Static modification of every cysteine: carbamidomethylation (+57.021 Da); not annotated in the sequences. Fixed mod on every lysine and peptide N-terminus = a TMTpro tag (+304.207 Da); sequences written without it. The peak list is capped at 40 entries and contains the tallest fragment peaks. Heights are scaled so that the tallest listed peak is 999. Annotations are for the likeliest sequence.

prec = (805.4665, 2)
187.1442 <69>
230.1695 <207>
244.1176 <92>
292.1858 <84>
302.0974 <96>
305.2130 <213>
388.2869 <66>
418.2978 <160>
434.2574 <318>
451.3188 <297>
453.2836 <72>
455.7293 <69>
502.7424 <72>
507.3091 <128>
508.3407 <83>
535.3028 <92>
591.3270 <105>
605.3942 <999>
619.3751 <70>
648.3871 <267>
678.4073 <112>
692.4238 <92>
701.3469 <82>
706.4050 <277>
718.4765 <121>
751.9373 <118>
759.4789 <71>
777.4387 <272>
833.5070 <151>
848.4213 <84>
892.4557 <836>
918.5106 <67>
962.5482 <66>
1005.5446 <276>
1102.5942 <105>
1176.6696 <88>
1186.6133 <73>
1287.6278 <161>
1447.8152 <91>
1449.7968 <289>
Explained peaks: whole tag (305.2130) | b1 (434.2574) | y1 (451.3188) | a2 (507.3091) | y2 (508.3407) | b2 (535.3028) | y3 (605.3942) | b3 (648.3871) | y4 (718.4765) | b4 (777.4387) | y5 (833.5070) | b5 (892.4557) | y6 (962.5482) | b6 (1005.5446) | b7 (1102.5942) | y8 (1176.6696)
Peptide call: ETIEDLPGK [near certain]
Chemical formula: C59[13C]14H122N12[15N]4O23
Calculated mass: 1608.9220 Da
Mass error: -2.2 ppm
Bonds covered: 8 of 8
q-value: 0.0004
Species: Homo sapiens
Precursor neutral mass: 1608.918 Da

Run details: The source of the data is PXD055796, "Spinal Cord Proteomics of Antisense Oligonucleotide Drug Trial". Material from Homo sapiens was analysed. Recorded for this sample: run type: fraction series; material: spinal cord tissue; extract: high-pH reversed-phase peptide fraction; fraction: 58. Proteolytic enzyme: trypsin. Instrument: Orbitrap Astral, HCD.